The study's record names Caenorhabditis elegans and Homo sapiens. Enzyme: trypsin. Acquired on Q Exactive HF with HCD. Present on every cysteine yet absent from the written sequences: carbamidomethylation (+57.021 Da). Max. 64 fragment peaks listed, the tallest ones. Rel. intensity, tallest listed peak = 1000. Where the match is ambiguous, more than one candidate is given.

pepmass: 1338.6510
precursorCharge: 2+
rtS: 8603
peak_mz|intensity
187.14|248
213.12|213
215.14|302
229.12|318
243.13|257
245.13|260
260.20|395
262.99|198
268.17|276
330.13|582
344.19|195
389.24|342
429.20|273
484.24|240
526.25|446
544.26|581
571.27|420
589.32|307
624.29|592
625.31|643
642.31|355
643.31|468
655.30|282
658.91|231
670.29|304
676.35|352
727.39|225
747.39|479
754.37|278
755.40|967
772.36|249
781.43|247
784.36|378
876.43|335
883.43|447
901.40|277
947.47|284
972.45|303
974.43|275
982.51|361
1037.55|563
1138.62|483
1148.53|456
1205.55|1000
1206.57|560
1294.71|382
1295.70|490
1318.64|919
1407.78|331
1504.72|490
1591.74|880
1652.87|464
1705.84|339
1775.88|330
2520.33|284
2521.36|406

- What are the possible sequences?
  TIEEAVEEAISWLGSNAEASAEELK
Est. probability: 99%
Lower-ranked matches: none in contention

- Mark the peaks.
  m/z 1205.55: y12
m/z 1318.64: y13
m/z 1591.74: y15
m/z 625.31: b6-H2O
m/z 330.13: int. EEA
m/z 544.26: b5
m/z 1504.72: y14
m/z 747.39: y7
m/z 1148.53: y11
m/z 526.25: b5-H2O
m/z 260.20: y2
m/z 676.35: y6
m/z 389.24: y3
m/z 876.43: y8
m/z 1775.88: y17
m/z 229.12: int. VE
m/z 589.32: y5
m/z 972.45: b9
m/z 215.14: b2
m/z 947.47: y9
m/z 754.37: b7-H2O
m/z 901.40: b8
m/z 429.20: int. EEAV
m/z 243.13: int. IE
m/z 772.36: b7
m/z 187.14: a2

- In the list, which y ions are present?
  y2, y3, y5, y6, y7, y8, y9, y11, y12, y13, y14, y15 and y17.

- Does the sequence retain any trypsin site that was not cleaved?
  Missed cleavages: none.

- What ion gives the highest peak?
  m/z 1205.55: y12, the last 12 residues (GSNAEASAEELK), charge 1+.